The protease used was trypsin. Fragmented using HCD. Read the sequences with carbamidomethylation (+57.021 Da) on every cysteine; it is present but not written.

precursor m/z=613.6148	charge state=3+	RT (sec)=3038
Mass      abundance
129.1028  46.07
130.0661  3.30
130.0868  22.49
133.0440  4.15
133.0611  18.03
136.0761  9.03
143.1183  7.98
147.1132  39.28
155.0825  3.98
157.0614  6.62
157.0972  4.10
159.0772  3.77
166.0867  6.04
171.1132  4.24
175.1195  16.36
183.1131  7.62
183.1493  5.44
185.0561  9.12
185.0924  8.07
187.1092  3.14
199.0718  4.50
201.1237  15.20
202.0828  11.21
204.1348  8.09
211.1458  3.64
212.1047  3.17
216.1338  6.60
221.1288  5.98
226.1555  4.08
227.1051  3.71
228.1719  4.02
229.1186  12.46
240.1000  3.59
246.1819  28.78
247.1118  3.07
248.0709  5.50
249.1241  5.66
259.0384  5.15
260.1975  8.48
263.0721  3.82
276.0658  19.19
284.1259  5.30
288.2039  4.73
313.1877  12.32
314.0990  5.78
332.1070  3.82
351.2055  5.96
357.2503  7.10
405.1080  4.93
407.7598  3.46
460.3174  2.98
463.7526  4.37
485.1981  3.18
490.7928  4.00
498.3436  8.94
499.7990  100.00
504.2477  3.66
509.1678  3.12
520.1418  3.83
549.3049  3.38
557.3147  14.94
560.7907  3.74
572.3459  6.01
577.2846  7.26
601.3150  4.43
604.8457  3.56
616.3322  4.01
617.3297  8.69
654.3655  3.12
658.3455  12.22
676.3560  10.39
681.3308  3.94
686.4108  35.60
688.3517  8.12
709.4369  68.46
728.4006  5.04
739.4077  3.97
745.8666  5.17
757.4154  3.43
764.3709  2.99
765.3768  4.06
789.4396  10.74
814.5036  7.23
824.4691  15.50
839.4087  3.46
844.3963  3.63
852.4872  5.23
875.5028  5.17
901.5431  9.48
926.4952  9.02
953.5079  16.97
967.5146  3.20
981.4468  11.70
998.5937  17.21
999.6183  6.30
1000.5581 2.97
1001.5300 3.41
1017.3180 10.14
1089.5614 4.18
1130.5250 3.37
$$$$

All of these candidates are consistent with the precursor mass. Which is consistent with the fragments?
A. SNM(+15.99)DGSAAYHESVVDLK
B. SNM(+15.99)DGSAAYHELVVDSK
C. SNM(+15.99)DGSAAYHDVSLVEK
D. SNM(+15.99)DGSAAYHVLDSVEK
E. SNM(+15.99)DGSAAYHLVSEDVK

E

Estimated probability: 99%
Peaks accounted for:
* 129.10 = y1-18
* 130.09 = y1-17
* 136.08 = Imm-Y
* 147.11 = y1
* 185.06 = b2-17
* 202.08 = b2
* 228.17 = y2-18
* 246.18 = y2
* 463.75 = y8(2+)
* 577.28 = y5
* 658.35 = y6-18
* 676.36 = y6
* 688.35 = y13(2+)
* 745.87 = y14(2+)
* 789.44 = y7
* 926.50 = y8
* 1089.56 = y9